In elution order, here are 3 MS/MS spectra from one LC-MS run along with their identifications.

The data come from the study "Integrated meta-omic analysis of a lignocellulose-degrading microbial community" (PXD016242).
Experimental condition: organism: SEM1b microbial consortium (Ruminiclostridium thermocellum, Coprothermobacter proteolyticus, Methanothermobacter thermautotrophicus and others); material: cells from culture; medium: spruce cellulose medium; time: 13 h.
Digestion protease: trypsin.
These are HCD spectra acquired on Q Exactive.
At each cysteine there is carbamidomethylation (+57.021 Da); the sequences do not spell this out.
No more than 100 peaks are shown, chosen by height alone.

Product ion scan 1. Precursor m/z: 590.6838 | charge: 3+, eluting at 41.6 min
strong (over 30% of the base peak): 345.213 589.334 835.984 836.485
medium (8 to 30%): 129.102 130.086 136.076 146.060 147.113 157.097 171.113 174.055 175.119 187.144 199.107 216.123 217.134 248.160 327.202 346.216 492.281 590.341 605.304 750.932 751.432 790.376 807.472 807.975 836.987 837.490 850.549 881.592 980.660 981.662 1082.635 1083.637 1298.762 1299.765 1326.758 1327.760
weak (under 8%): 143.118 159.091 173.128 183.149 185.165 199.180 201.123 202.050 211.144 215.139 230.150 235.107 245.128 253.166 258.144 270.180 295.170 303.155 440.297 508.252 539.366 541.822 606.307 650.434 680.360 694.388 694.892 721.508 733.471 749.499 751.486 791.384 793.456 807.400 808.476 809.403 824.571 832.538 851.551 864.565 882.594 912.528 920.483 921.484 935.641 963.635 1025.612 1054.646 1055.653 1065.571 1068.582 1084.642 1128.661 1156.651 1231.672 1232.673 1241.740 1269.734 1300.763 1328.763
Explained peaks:
ion	m/z
a(2)	129.102
y(1)-NH3	130.086
GL-CO internal	143.118
y(1)	147.113
b(2)	157.097
immonium W	159.091
GL internal	171.113
PI-CO internal	183.149
IT-CO internal	187.144
PT internal	199.107
PI internal	211.144
IT internal	215.139
PF-CO internal	217.134
y(2)-H2O	230.150
PF internal	245.128
y(2)	248.160
b(3)	270.180
y(5)^2+	295.170
y(3)-H2O	327.202
y(3)	345.213
y(3) 13C	346.216
GLIR internal	440.297
y(4)	492.281
b(5)	539.366
y(11)^2+	694.388
y(11)^2+ 13C	694.892
a(7)	721.508
b(7)	749.499
y(12)^2+	750.932
y(12)^2+ 13C	751.432
y(6)-NH3	790.376
y(6)-NH3 13C	791.384
y(6)	807.400
y(13)^2+	807.472
y(13)^2+ 13C	807.975
y(13)^2+ 13C2	808.476
b(8)-H2O	832.538
y(14)^2+	835.984
y(14)^2+ 13C	836.485
y(14)^2+ 13C2	836.987
y(14)^2+ 13C3	837.490
b(8)	850.549
b(8) 13C	851.551
y(7)	920.483
y(7) 13C	921.484
a(9)	935.641
b(9)	963.635
y(10)	1231.672
y(10) 13C	1232.673
Putative IDs: {"VGLIRPITLW(diox)PFPTK": "good, 90%"}

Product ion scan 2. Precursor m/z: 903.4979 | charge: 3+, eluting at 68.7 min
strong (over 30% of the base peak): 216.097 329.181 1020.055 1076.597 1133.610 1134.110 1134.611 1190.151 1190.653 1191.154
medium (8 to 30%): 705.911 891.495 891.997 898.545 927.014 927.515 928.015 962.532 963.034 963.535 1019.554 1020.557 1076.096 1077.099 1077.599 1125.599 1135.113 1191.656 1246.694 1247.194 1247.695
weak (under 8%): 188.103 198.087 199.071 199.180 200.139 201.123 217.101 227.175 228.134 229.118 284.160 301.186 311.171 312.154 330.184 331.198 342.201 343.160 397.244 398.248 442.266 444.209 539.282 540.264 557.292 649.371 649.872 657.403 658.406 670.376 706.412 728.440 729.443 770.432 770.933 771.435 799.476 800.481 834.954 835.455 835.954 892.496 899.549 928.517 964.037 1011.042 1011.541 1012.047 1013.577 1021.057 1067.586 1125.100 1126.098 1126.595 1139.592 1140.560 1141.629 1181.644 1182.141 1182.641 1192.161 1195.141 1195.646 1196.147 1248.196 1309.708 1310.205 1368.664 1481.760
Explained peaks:
ion	m/z
a(2)	188.103
b(2)-H2O	198.087
b(2)-NH3	199.071
II-CO internal	199.180
NI-CO internal	200.139
ID-CO internal	201.123
b(2)	216.097
b(2) 13C	217.101
II internal	227.175
NI internal	228.134
ID internal	229.118
a(3)	301.186
b(3)-H2O	311.171
b(3)-NH3	312.154
b(3)	329.181
b(3) 13C	330.184
IID internal	342.201
DLN internal	343.160
LRQ internal	398.248
b(4)	442.266
b(5)-H2O	539.282
b(5)-NH3	540.264
b(5)	557.292
y(12)^2+	649.371
y(12)^2+ 13C	649.872
y(6)	657.403
y(6) 13C	658.406
b(6)	670.376
y(13)^2+	705.911
y(13)^2+ 13C	706.412
y(7)	728.440
y(7) 13C	729.443
y(14)^2+	770.432
y(14)^2+ 13C	770.933
y(14)^2+ 13C2	771.435
y(8)	799.476
y(8) 13C	800.481
y(15)^2+	834.954
y(15)^2+ 13C	835.455
y(15)^2+ 13C2	835.954
y(16)^2+	891.495
y(16)^2+ 13C	891.997
y(16)^2+ 13C2	892.496
y(9)	898.545
y(9) 13C	899.549
y(17)^2+	927.014
y(17)^2+ 13C	927.515
y(17)^2+ 13C2	928.015
y(17)^2+ 13C3	928.517
y(18)^2+	962.532
y(18)^2+ 13C	963.034
y(18)^2+ 13C2	963.535
y(18)^2+ 13C3	964.037
y(19)-NH3^2+	1011.042
y(19)-NH3^2+ 13C	1011.541
y(19)-NH3^2+ 13C2	1012.047
y(10)	1013.577
y(19)^2+	1019.554
y(19)^2+ 13C	1020.055
y(19)^2+ 13C2	1020.557
y(19)^2+ 13C3	1021.057
y(20)-NH3^2+	1067.586
y(20)^2+	1076.096
y(20)^2+ 13C	1076.597
y(20)^2+ 13C2	1077.099
y(20)^2+ 13C3	1077.599
y(21)-NH3^2+	1125.100
y(21)-NH3^2+ 13C	1125.599
y(21)-NH3^2+ 13C2	1126.098
y(21)-NH3^2+ 13C3	1126.595
y(21)^2+	1133.610
y(21)^2+ 13C	1134.110
y(21)^2+ 13C2	1134.611
y(21)^2+ 13C3	1135.113
y(11)	1141.629
y(22)-NH3^2+	1181.644
y(22)-NH3^2+ 13C	1182.141
y(22)-NH3^2+ 13C2	1182.641
y(22)^2+	1190.151
y(22)^2+ 13C	1190.653
y(22)^2+ 13C2	1191.154
y(22)^2+ 13C3	1191.656
y(23)^2+	1246.694
y(23)^2+ 13C	1247.194
y(23)^2+ 13C2	1247.695
y(23)^2+ 13C3	1248.196
Putative IDs: {"TNIIDLNAALEELRQDVAAGAQLIR via the M+1 peak": "firm, 99%"}

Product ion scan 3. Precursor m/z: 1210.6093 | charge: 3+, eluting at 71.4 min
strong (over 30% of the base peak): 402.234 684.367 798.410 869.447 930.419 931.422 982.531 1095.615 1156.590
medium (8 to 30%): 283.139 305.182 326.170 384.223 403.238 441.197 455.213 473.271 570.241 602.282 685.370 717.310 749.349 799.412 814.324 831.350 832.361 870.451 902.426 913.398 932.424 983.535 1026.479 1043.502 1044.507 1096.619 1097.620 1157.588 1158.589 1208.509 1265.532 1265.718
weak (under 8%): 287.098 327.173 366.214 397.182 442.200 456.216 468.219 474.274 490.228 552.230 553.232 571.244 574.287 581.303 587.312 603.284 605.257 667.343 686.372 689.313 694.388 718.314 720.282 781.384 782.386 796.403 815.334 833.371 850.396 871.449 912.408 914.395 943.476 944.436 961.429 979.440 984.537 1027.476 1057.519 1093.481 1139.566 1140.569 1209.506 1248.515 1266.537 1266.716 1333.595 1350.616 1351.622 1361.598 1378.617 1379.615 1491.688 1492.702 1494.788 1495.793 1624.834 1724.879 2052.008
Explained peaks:
ion	m/z
ANP internal	283.139
NDG internal	287.098
y(3)	305.182
PLD internal	326.170
PLD internal 13C	327.173
y(4)-H2O	384.223
ANPN internal	397.182
y(4)	402.234
y(4) 13C	403.238
PLDD internal	441.197
PLDD internal 13C	442.200
PVEE internal	455.213
PVEE internal 13C	456.216
y(5)	473.271
y(5) 13C	474.274
EFNV internal	490.228
EEFF internal	553.232
PLDDE internal	570.241
PLDDE internal 13C	571.244
y(6)	587.312
PVEEF internal	602.282
PVEEF internal 13C	603.284
y(7)-NH3	667.343
y(7)	684.367
y(7) 13C	685.370
y(7) 13C2	686.372
PLDDEF internal	717.310
PLDDEF internal 13C	718.314
PVEEFF internal	749.349
y(8)-NH3	781.384
y(8)-NH3 13C	782.386
b(7)	796.403
y(8)	798.410
y(8) 13C	799.412
y(9)	869.447
y(9) 13C	870.451
y(9) 13C2	871.449
b(8)	943.476
y(10)	982.531
y(10) 13C	983.535
y(10) 13C2	984.537
b(9)	1057.519
y(11)	1095.615
y(11) 13C	1096.619
y(11) 13C2	1097.620
b(10)-NH3	1139.566
b(10)-NH3 13C	1140.569
b(10)	1156.590
b(10) 13C	1157.588
b(10) 13C2	1158.589
y(13)	1265.718
y(13) 13C	1266.716
y(15)	1494.788
y(15) 13C	1495.793
y(17)	1724.879
Putative IDs: {"LIPLDDEFNVPVEEFFTENDGIILANPNAPTGK via the M+1 peak": "firm, 99%"}